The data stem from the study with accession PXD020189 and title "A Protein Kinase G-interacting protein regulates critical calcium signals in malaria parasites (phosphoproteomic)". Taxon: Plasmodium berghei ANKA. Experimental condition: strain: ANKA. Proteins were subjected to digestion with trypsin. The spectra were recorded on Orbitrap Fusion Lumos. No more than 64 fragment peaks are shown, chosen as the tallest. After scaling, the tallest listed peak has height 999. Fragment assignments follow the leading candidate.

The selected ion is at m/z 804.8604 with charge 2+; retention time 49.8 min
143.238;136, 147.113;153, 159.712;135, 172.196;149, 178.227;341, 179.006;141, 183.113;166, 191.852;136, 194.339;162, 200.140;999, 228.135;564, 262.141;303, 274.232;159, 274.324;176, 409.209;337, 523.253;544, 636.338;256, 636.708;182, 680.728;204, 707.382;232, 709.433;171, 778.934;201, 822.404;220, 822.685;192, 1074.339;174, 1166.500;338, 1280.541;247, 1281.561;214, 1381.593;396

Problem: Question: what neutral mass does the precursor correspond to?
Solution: From (m/z − 1.00728) × 2 we get 1607.706 Da.

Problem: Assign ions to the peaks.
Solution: 147.113 = y1 +K, 262.141 = y2 +D, 409.209 = y3 +F, 523.253 = y4 +N, 636.338 = y5 +L, 822.404 = y7 +DA, 1166.500 = y10 +NDD, 1280.541 = y11 +N, 1381.593 = y12 +T, 228.135 = b2 +NL, 200.140 = a2

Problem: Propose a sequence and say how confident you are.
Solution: NLTNNDDDALNFDK
Confidence in the match: secure, 99%

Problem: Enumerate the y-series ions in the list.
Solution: y1, y2, y3, y4, y5, y7, y10, y11 and y12.

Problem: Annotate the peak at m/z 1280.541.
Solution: m/z 1280.541 represents y11, namely the last 11 residues (NNDDDALNFDK), charge 1+.